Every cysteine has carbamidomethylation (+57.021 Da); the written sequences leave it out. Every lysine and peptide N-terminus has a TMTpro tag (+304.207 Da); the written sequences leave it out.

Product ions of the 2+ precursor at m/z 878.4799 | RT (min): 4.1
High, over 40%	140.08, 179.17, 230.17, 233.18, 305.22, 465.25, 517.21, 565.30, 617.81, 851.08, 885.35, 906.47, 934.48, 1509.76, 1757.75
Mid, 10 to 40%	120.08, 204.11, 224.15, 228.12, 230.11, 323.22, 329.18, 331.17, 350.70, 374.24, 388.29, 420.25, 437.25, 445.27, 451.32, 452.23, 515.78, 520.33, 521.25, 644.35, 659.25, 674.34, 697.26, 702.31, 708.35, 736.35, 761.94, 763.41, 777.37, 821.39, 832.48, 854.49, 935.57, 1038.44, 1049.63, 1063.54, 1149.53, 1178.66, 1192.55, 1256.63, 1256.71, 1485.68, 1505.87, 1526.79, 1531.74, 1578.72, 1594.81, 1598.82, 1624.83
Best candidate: CQNNLEEIK, firm, 99%
PTMs: only the fixed ones
Elemental formula: C62[13C]14H128N16[15N]4O24S
Monoisotopic mass: 1754.9482 Da
Precursor error: -1.7 ppm
Intensity explained: 21%
Cleavages seen: 6 of 8
Observed mass: 1754.945 Da
Stretches of unproven order: Q2-N3
Peak annotations: 305.22 intact tag | 437.25 a1 | 451.32 y1 | 465.25 b1 | 565.30 a2 | 821.39 b4 | 934.48 b5 | 935.57 y5 | 1049.63 y6 | 1192.55 b7

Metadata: Species of origin: Homo sapiens. Sample details: run type: fraction series; material: spinal cord tissue; extract: high-pH reversed-phase peptide fraction; fraction: 62. Digest: trypsin. Instrument used: Orbitrap Astral. Fragmentation used: HCD.